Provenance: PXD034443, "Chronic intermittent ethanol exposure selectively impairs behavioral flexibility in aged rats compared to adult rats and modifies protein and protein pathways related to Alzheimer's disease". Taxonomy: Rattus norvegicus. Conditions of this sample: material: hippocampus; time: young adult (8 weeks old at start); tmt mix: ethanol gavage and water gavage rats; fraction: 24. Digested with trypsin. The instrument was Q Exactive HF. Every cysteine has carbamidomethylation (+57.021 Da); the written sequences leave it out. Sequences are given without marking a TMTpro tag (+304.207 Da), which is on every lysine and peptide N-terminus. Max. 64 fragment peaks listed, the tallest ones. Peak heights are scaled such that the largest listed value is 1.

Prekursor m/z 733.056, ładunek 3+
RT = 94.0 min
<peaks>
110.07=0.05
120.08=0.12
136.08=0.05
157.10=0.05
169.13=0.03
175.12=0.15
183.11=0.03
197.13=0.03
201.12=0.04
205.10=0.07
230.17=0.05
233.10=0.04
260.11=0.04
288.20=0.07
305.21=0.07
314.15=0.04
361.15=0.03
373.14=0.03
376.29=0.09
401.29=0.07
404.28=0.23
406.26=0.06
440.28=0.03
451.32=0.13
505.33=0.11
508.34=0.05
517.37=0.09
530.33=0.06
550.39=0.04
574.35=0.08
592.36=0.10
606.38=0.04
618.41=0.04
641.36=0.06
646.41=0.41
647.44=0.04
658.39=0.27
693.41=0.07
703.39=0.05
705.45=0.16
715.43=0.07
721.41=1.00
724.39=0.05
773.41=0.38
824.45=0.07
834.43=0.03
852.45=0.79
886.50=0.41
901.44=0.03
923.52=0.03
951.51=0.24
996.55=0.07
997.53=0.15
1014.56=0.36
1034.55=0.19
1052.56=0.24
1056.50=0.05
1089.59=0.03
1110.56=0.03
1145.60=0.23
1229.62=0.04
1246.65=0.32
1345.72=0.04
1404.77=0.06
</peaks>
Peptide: TVSEMVTMQLDQELLR (confidence 99%)
Formula: C87[13C]7H162N22[15N]2O31S2
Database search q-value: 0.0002
Organism: Rattus norvegicus
Measured neutral mass: 2196.146 Da
Order taken from the database: none
Fragment matches: 175.12 = y1, 183.11 = VT-H2O internal, 201.12 = VT internal, 205.10 = TM-CO internal, 233.10 = TM internal, 260.11 = MQ internal, 288.20 = y2, 305.21 = tag ion, 361.15 = TMQ internal, 373.14 = DQE internal, 401.29 = y3, 406.26 = b1, 505.33 = b2, 530.33 = y4, 574.35 = b3-H2O, 592.36 = b3, 641.36 = y5-NH3, 658.39 = y5, 693.41 = a4, 703.39 = b4-H2O, 721.41 = b4, 773.41 = y6, 824.45 = a5, 834.43 = b5-H2O, 852.45 = b5, 886.50 = y7, 923.52 = a6, 951.51 = b6, 996.55 = y8-H2O, 997.53 = y8-NH3, 1014.56 = y8, 1034.55 = b7-H2O, 1052.56 = b7, 1145.60 = y9, 1229.62 = y10-NH3, 1246.65 = y10, 1345.72 = y11